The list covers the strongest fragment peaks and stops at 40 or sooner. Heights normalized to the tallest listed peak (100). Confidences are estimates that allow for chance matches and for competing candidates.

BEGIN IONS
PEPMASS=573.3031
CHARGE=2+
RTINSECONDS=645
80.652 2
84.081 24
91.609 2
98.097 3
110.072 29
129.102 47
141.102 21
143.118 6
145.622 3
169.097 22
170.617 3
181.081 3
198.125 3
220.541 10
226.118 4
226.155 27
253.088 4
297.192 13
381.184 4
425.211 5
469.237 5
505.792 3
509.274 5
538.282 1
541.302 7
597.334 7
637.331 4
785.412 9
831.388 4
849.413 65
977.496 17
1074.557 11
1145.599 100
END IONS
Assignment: APKPQDKKSM[Oxidation], very strong, 99%
Precursor error: +0.5 ppm
Matched intensity: 67%
Bond coverage: 6 of 9
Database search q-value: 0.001
From protein: Activity-dependent neuroprotector homeobox protein (ADNP, Q9H2P0)
Residues: 272-281
Taxon: Homo sapiens
Order not shown by the fragments: P4-D6, S9-M10
Interpreted peaks: 84.08 -> K-NH3 immonium | 141.10 -> a2+ | 169.10 -> b2+ | 253.09 -> y2+ | 297.19 -> b3+ | 381.18 -> y3+ | 425.21 -> y7++ | 509.27 -> y4+ | 541.30 -> p-CH4SO++ | 597.33 -> int(PQDKK) | 637.33 -> b6+ | 785.41 -> y7-CH4SO+ | 849.41 -> y7+ | 977.50 -> y8+ | 1074.56 -> y9+ | 1145.60 -> p+

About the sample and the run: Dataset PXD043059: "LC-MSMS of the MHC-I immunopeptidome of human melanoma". The sample is from Homo sapiens. Recorded for this sample: extract: MHC class I immunoprecipitated peptides. Note that the peptides were measured with no protease digestion. The instrument used was orbitrap.